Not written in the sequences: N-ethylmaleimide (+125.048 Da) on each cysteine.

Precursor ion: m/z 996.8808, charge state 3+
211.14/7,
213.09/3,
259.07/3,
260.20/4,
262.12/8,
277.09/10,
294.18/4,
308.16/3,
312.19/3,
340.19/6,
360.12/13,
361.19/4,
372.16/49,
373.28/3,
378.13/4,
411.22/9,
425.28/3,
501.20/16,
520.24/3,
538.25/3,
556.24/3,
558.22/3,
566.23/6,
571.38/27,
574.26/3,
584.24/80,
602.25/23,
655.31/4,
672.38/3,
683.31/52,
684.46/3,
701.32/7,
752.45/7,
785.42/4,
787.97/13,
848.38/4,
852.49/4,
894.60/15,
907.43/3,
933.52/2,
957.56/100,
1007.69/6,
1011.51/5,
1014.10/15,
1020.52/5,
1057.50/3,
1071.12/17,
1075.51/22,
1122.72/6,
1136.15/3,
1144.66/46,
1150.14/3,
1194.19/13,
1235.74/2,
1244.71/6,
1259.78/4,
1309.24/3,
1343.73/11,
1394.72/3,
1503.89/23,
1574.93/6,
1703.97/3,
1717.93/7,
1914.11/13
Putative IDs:
1. (-17.03)-QIM(+15.99)ETVFNIPIEAPFHDLPLLPTILK - 99%
Precursor error: +4.1 ppm | Protein's organism: Drosophila melanogaster | Precursor neutral mass: 2987.621 Da
Ion assignments: y17++ = 957.56; b5-H2O+ = 584.24; b6-H2O+ = 683.31; b3+ = 372.16; y20++ = 1144.66; y5+ = 571.38; b5+ = 602.25; y13+ = 1503.89; b9+ = 1075.51; y19++ = 1071.12; b4+ = 501.20; y8+ = 894.60; y18++ = 1014.10; y14++ = 787.97; y17+ = 1914.11; y21++ = 1194.19; internal M(+15.99)ET-H2O = 360.12; internal M(+15.99)E = 277.09; internal PIEA = 411.22; internal FN = 262.12; y13++ = 752.45; b6+ = 701.32; internal IP = 211.14; y14+ = 1574.93; internal PIE = 340.19; y10+ = 1122.72; y22++ = 1244.71; y9+ = 1007.69; b9-CH4SO+ = 1011.51; y15++ = 852.49; internal M(+15.99)ET = 378.13; y2+ = 260.20; b7+ = 848.38; internal VFN = 361.19; y11+ = 1259.78; internal LPT-H2O = 294.18; internal LLPT = 425.28; y20-NH3++ = 1136.15; internal LPT = 312.19; y15+ = 1703.97; y23++ = 1309.24; y6+ = 684.46; b9-H2O+ = 1057.50; b5-CH4SO+ = 538.25; y3+ = 373.28; a5+ = 574.26; b3-CH4SO+ = 308.16; internal M(+15.99)E-H2O = 259.07

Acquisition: The biological source of the sample is Drosophila melanogaster. Experimental condition: strain: S2R+; material: cells; genotype: control knockdown (lacZ dsRNA). Enzyme used for proteolysis: trypsin. Acquisition: HCD on Q Exactive Plus.